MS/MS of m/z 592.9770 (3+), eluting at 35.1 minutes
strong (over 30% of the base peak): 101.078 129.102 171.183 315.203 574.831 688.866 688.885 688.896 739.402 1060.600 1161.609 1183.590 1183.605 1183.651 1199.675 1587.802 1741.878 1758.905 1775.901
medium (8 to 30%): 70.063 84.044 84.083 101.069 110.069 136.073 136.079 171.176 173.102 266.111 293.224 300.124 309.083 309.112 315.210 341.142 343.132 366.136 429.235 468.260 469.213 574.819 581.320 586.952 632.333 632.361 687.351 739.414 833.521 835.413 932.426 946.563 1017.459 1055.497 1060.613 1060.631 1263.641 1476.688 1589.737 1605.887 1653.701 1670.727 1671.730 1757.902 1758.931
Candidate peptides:
* GNQTLDSDILKYNPAK	high, 90%
PTMs: none
Chemical formula: C77H125N21O27
Precursor error: +2.1 ppm
Bonds covered: 6 of 15
Neutral mass: 1775.909 Da
Annotation: 739.402 is y13²⁺, 129.102 is y1-H2O, 688.866 is y12²⁺, 315.203 is y3, 84.044 is imm(Q-NH3), 136.073 is imm(Y), 946.563 is y8, 632.333 is y11²⁺, 574.819 is y10²⁺, 1263.641 is y11, 70.063 is imm(P)

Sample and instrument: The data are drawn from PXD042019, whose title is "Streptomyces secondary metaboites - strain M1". Source species: Streptomyces globisporus. Sample details: strain: M1 (rhizosphere isolate); material: mycelium (intracellular proteins); time: 3 days; extract: tryptic/Lys-C peptides of TCA-precipitated protein. Enzyme used for proteolysis: trypsin. Data acquired on TripleTOF 5600.